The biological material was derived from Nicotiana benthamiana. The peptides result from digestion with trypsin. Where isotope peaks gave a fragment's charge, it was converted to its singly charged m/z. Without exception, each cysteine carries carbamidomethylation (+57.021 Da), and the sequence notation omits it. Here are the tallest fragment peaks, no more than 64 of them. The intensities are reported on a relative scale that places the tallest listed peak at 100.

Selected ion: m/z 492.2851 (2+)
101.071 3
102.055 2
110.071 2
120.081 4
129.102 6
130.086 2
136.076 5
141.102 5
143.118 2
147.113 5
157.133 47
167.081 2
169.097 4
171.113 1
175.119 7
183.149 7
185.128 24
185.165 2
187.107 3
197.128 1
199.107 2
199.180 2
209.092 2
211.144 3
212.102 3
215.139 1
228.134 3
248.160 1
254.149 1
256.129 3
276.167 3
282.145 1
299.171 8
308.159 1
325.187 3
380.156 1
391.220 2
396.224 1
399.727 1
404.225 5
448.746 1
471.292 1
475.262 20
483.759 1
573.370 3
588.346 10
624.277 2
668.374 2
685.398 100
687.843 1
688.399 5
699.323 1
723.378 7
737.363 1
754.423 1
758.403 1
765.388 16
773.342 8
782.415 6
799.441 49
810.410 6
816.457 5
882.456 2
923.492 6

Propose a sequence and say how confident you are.
AINPLAQTR
Conf.: 99%

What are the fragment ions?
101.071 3 immonium Q
102.055 2 ?
110.071 2 ?
120.081 4 ?
129.102 6 ?
130.086 2 ?
136.076 5 ?
141.102 5 ?
143.118 2 ?
147.113 5 ?
157.133 47 a2
167.081 2 ?
169.097 4 ?
171.113 1 ?
175.119 7 y1
183.149 7 int. PL-28
185.128 24 b2
185.165 2 ?
187.107 3 ?
197.128 1 ?
199.107 2 ?
199.180 2 ?
209.092 2 ?
211.144 3 int. PL
212.102 3 int. NP
215.139 1 ?
228.134 3 int. IN
248.160 1 ?
254.149 1 ?
256.129 3 ?
276.167 3 y2
282.145 1 b3-17
299.171 8 b3
308.159 1 ?
325.187 3 int. INP
380.156 1 ?
391.220 2 y7-18^2
396.224 1 b4
399.727 1 ?
404.225 5 y3
448.746 1 ?
471.292 1 ?
475.262 20 y4
483.759 1 ?
573.370 3 ?
588.346 10 y5
624.277 2 ?
668.374 2 y6-17
685.398 100 y6
687.843 1 ?
688.399 5 ?
699.323 1 ?
723.378 7 ?
737.363 1 ?
754.423 1 ?
758.403 1 ?
765.388 16 ?
773.342 8 ?
782.415 6 y7-17
799.441 49 y7
810.410 6 ?
816.457 5 ?
882.456 2 ?
923.492 6 ?

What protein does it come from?
Topless-related protein 4 isoform X1 (LOC104223255, A0A1U7WFE8, Nicotiana sylvestris), residues 978 to 986 (other genes whose proteins hold it: 2).

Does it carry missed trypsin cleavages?
Zero missed sites.